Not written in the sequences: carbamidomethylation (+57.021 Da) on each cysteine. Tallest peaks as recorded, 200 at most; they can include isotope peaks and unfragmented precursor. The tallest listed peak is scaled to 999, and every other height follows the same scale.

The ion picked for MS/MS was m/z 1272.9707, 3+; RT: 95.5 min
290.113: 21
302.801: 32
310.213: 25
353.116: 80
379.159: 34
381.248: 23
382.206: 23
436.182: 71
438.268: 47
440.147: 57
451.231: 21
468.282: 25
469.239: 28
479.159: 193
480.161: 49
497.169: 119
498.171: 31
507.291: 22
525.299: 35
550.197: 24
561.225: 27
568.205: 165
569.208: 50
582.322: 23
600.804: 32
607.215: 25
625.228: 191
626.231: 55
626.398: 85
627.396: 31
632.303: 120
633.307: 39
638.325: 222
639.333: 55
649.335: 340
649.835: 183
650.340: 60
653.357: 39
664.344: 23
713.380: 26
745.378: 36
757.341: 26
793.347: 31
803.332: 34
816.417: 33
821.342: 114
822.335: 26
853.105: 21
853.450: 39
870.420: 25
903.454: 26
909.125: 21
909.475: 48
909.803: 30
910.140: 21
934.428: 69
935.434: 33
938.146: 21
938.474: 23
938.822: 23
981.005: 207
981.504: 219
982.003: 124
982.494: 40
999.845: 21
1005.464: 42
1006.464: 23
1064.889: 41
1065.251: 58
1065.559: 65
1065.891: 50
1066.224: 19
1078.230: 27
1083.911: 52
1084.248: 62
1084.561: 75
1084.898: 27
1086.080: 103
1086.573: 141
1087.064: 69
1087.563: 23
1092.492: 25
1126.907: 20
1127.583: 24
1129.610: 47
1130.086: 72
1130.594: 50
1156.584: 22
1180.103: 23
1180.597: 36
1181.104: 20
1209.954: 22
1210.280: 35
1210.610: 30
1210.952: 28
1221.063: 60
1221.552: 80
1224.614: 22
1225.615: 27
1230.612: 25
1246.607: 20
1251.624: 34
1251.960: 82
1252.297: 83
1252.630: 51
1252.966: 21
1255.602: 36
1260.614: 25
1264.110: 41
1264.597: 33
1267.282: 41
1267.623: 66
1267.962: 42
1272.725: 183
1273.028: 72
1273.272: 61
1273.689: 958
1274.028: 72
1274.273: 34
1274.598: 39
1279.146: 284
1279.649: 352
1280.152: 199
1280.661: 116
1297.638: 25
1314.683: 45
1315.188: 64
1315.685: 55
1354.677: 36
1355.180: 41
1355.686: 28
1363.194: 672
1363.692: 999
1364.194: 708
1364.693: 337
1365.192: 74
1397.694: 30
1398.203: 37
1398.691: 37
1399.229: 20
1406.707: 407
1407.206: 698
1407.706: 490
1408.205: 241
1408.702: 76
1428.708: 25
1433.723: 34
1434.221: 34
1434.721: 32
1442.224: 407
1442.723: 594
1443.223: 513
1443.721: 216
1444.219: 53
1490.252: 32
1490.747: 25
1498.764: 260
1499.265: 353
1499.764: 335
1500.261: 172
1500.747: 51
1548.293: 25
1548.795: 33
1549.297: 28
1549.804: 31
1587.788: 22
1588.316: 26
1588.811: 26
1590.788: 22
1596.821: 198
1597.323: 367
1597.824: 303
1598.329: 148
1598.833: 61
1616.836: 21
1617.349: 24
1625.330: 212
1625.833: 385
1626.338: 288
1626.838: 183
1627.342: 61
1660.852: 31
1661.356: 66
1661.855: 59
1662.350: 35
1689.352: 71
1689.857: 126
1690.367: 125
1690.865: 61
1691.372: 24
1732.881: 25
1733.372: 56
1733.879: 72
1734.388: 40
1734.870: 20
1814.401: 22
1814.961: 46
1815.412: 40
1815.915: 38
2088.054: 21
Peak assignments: {"638.325": "y6", "600.804": "y11^2+", "1297.638": "y12", "649.335": "y12^2+", "713.380": "y13^2+", "981.005": "y18^2+", "1086.080": "y20^2+", "1129.610": "y21^2+", "1180.103": "y22^2+", "1230.612": "y23^2+", "1279.146": "y24^2+", "1314.683": "y25^2+", "1363.194": "y26^2+", "1406.707": "y27^2+", "1442.224": "y28^2+", "1498.764": "y29^2+", "1548.293": "y30^2+", "1596.821": "y31^2+", "1625.330": "y32^2+", "1660.852": "y33^2+", "1689.352": "y34^2+", "1732.881": "y35^2+", "1814.401": "y36^2+", "1209.954": "y36^3+", "353.116": "b2", "440.147": "b3", "497.169": "b4", "568.205": "b5", "625.228": "b6", "821.342": "b8", "934.428": "b9", "1005.464": "b10", "1092.492": "b11", "1260.614": "b13", "1354.677": "y26-17^2+", "1433.723": "y28-17^2+", "1490.252": "y29-17^2+", "1588.316": "y31-17^2+", "1616.836": "y32-17^2+", "479.159": "b4-18", "550.197": "b5-18", "561.225": "b6-64", "607.215": "b6-18", "757.341": "b8-64", "803.332": "b8-18", "1251.624": "b25-18^2+", "1397.694": "b28-17^2+", "793.347": "a8", "1267.282": "prec-17^3+", "379.159": "internal-YSGA", "381.248": "internal-PVLA", "664.344": "internal-PGYAFK", "480.161": "b4-18 isotope", "498.171": "b4 isotope", "569.208": "b5 isotope", "626.231": "b6 isotope", "639.333": "y6 isotope", "649.835": "y12^2+ isotope", "650.340": "y12^2+ 2nd isotope", "935.434": "b9 isotope", "981.504": "y18^2+ isotope", "982.003": "y18^2+ 2nd isotope", "1006.464": "b10 isotope", "1086.573": "y20^2+ isotope", "1180.597": "y22^2+ isotope", "1181.104": "y22^2+ 2nd isotope", "1210.280": "y36^3+ isotope", "1210.610": "y36^3+ 2nd isotope", "1210.952": "y36^3+ 3rd isotope", "1267.623": "prec-17^3+ isotope", "1267.962": "prec-17^3+ 2nd isotope", "1279.649": "y24^2+ isotope", "1280.152": "y24^2+ 2nd isotope", "1280.661": "y24^2+ 3rd isotope", "1315.188": "y25^2+ isotope", "1315.685": "y25^2+ 2nd isotope", "1355.180": "y26-17^2+ isotope", "1355.686": "y26-17^2+ 2nd isotope", "1363.692": "y26^2+ isotope", "1364.194": "y26^2+ 2nd isotope", "1364.693": "y26^2+ 3rd isotope", "1398.203": "b28-17^2+ isotope", "1407.206": "y27^2+ isotope", "1407.706": "y27^2+ 2nd isotope", "1408.205": "y27^2+ 3rd isotope", "1434.221": "y28-17^2+ isotope", "1434.721": "y28-17^2+ 2nd isotope", "1442.723": "y28^2+ isotope", "1443.223": "y28^2+ 2nd isotope", "1443.721": "y28^2+ 3rd isotope", "1490.747": "y29-17^2+ isotope", "1499.265": "y29^2+ isotope", "1499.764": "y29^2+ 2nd isotope", "1500.261": "y29^2+ 3rd isotope", "1548.795": "y30^2+ isotope", "1549.297": "y30^2+ 2nd isotope", "1549.804": "y30^2+ 3rd isotope", "1588.811": "y31-17^2+ isotope", "1597.323": "y31^2+ isotope", "1597.824": "y31^2+ 2nd isotope", "1598.329": "y31^2+ 3rd isotope", "1617.349": "y32-17^2+ isotope", "1625.833": "y32^2+ isotope", "1626.338": "y32^2+ 2nd isotope", "1626.838": "y32^2+ 3rd isotope", "1661.356": "y33^2+ isotope", "1661.855": "y33^2+ 2nd isotope", "1662.350": "y33^2+ 3rd isotope", "1689.857": "y34^2+ isotope", "1690.367": "y34^2+ 2nd isotope", "1690.865": "y34^2+ 3rd isotope", "1733.372": "y35^2+ isotope", "1733.879": "y35^2+ 2nd isotope", "1734.388": "y35^2+ 3rd isotope"}
Possible sequences: {"(+42.01)-M(+15.99)YSGAGPVLASPAPTTSPIPGYAFKPPPRPDFGTTGR": 0.99}
Formula: C174H262N44O51S
Calculated mass: 3815.8981 Da
Error: -2.1 ppm
Intensity explained: 77%
Bonds covered: 22 of 36
Protein match: Protein argonaute-2 (Ago2, Q8CJG0)
Order not fixed by the main ion series: P18-I19, P20-F24, P27-D31, F32-R37

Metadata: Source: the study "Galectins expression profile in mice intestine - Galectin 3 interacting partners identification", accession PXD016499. Taxonomy: Mus musculus. Experimental condition: strain: C57BL/6; material: jejunum enterocytes. Cleaved with trypsin. Dissociation method: HCD.